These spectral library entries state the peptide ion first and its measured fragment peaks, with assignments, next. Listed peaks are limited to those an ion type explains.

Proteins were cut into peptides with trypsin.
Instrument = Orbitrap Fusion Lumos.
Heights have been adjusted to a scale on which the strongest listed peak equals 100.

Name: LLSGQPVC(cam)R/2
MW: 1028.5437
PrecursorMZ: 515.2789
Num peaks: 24
101.071 2 imm. Q
145.061 2 int(SG)
175.118 3 y1
186.087 1 int(GQ)
199.180 40 a2
201.123 2 int(LS)
227.175 13 b2
266.138 1 y4(2+)
273.118 4 int(SGQ)
314.206 2 b3
318.123 1 y2-17
335.146 2 y2
386.200 3 int(LSGQ)
434.215 1 y3
449.732 1 y8-18(2+)
506.271 1 precursor-18(2+)
531.269 46 y4
642.298 2 y5-17
659.329 3 y5
716.348 18 y6
785.371 2 y7-18
786.353 4 y7-17
803.380 100 y7
916.464 8 y8
Confidence in the match: 99%

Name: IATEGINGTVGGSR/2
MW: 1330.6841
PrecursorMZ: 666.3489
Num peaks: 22
155.081 4 int(AT-18)
157.133 16 a2
173.091 5 int(AT)
175.119 11 y1
185.128 29 b2
203.102 12 int(TE-28)
213.086 7 int(TE-18)
231.097 11 int(TE)
268.166 12 b3-18
286.175 9 b3
288.119 12 int(TEG)
376.194 23 y4
454.233 6 b5-18
475.261 12 y5
576.312 5 y6
633.332 41 y7
747.374 100 y8
860.459 23 y9
917.480 88 y10
1046.522 35 y11
1147.566 31 y12
1218.595 6 y13
Confidence in the match: 99%

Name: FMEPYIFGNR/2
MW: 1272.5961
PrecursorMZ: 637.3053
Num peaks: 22
102.055 1 imm. E
104.052 1 imm. M
120.081 11 imm. F
136.076 6 imm. Y
175.119 4 y1
233.128 7 int(PY-28)
251.121 51 a2
261.089 6 int(ME)
261.123 10 int(PY)
279.116 17 b2
346.182 9 y3
374.208 3 int(PYI)
408.155 3 b3
476.223 3 y4-17
493.251 26 y4
606.335 19 y5
769.397 13 y6
849.422 5 y7-17
866.450 100 y7
977.482 7 y8-18
995.492 28 y8
1126.529 5 y9
Confidence in the match: 99%

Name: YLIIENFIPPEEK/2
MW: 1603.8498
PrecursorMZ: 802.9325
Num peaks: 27
120.081 2 imm. F
136.075 10 imm. Y
147.112 1 y1
199.179 4 int(LI-28)
227.174 4 int(LI)
243.133 2 int(IE)
244.093 2 int(EN)
249.159 23 a2
258.143 2 y2-18
276.155 3 y2
277.154 34 b2
324.155 4 int(PPE)
356.147 3 int(PEE)
357.178 3 int(IEN)
375.202 3 int(NFI)
390.237 9 b3
391.158 3 int(ENF)
453.197 6 int(PPEE)
502.248 14 y4
504.245 4 int(IENF)
581.288 7 y5-18
599.302 100 y5
712.387 8 y6
893.478 2 b7
973.495 2 y8
1102.543 3 y9
1215.622 3 y10
Confidence in the match: 99%

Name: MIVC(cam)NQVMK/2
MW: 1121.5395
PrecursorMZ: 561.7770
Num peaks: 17
101.071 10 imm. Q
104.053 14 imm. M
129.102 19 y1-18
130.086 18 y1-17
147.112 9 y1
217.136 100 a2
245.131 29 b2
278.153 5 y2
342.177 4 int(NQV)
377.221 4 y3
403.140 7 int(C(cam)NQ)
502.208 15 int(VC(cam)NQ)
505.280 3 y4
619.321 14 y5
779.351 38 y6
861.396 4 y7-17
878.420 80 y7
Confidence in the match: 99%

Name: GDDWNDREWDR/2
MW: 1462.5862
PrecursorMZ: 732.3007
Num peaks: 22
112.087 2 imm. R-17
158.092 1 y1-17
159.091 10 imm. W
173.056 2 b2
175.119 20 y1
273.118 2 y2-17
288.082 2 b3
290.146 1 y2
476.220 3 y3
587.259 2 y4-18
605.267 4 y4
637.763 2 y9-17(2+)
744.337 2 y5-17
761.367 15 y5
859.360 5 y6-17
973.404 7 y7-17
988.371 2 b8
1159.496 3 y8-17
1176.515 35 y8
1289.480 6 b10
1291.540 31 y9
1463.588 100 precursor
Confidence in the match: 99%